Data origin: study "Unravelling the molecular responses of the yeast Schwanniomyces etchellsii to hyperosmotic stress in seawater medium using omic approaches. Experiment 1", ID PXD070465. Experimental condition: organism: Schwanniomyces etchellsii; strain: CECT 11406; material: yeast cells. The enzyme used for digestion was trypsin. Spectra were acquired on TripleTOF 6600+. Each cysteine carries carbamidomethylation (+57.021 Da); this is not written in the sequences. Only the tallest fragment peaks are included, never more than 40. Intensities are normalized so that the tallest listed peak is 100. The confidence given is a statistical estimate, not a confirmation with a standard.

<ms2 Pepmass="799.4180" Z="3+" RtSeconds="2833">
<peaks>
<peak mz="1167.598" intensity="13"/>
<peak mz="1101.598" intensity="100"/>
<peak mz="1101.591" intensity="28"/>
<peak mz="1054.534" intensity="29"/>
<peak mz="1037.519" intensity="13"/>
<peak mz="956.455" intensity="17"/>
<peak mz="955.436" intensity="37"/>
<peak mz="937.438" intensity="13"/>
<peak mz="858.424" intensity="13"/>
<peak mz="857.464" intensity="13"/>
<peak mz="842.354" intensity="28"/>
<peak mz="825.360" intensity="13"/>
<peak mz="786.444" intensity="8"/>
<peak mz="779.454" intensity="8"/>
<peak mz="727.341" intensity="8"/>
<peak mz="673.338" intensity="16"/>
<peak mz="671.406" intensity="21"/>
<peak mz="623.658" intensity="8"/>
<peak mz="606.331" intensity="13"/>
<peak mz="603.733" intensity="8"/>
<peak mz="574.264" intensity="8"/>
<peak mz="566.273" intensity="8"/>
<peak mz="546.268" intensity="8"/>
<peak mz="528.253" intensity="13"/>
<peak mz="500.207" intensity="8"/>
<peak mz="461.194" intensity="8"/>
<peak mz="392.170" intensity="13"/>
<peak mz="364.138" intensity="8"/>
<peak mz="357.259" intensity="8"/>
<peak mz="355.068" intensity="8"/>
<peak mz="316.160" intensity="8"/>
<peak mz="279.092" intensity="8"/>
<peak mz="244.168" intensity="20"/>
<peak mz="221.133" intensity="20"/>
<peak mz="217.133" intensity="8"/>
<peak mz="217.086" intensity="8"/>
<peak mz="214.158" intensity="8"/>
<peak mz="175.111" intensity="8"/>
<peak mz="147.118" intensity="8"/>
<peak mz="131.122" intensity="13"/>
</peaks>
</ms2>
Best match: TFDSLYDLVLQPFADSLNLPK (prob. 90%)
Precursor error: +0.4 ppm; Backbone bonds with an ion: 9 of 20; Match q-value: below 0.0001; Order not fixed by the main ion series: T1-Y6, V9-L10, P12-F13, S16-L19, P20-K21
Fragment annotation: {"y2 +PK": 244.168, "y6": 671.406, "y7 +D": 786.444, "y8 +A": 857.464, "y10 +PF": 1101.591, "b6": 727.341, "b7 +D": 842.354, "b8 +L": 955.436, "b10 +VL": 1167.598, "y11-H2O++": 606.331, "b8-H2O": 937.438, "a2": 221.133}